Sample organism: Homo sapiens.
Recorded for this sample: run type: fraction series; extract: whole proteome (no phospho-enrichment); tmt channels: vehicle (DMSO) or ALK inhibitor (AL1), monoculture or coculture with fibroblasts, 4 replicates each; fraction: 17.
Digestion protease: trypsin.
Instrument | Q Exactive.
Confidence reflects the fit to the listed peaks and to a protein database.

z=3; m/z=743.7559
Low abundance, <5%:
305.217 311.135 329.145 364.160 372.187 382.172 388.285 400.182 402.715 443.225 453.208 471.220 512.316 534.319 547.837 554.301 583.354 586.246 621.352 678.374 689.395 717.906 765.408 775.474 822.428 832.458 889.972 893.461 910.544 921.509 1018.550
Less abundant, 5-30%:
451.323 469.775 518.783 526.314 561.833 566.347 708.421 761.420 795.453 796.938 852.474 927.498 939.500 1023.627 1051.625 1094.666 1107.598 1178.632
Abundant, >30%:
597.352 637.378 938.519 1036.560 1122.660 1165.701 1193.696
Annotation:
- y1, 451.323
- y2, 566.347
- y3, 637.378
- y4, 708.421
- y5, 795.453
- y6, 852.474
- y7, 939.500
- y8, 1036.560
- y8²⁺, 518.783
- y9, 1107.598
- y9²⁺, 554.301
- y10, 1178.632
- b5, 775.474
- b6²⁺, 469.775
- b7, 1051.625
- b7²⁺, 526.314
- b8, 1122.660
- b8²⁺, 561.833
- b9, 1193.696
- b9²⁺, 597.352
- b11²⁺, 689.395
- b12²⁺, 717.906
- b13²⁺, 761.420
- b14²⁺, 796.938
- b15²⁺, 832.458
- b16²⁺, 889.972
- y8-H2O, 1018.550
- b6-NH3, 921.509
- a7, 1023.627
- a8, 1094.666
- a9, 1165.701
- internal PSGS, 329.145
- internal PSGSA, 400.182
- internal PSGSAA, 471.220
Putative peptide: [+304.2071]-RSGVAYIAAPSGSAADK[+304.2071]
Certainty: 99%
Also possible: none close
Modified residues: a TMTpro tag on the N-terminus and a TMTpro tag on K17
Mass error: +2.2 ppm
Explained intensity: 87%
Bonds covered: 12 of 16
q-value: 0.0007
Protein match: Bifunctional purine biosynthesis protein ATIC (ATIC, P31939)
Position in protein: 553-569
Neutral mass: 2228.246 Da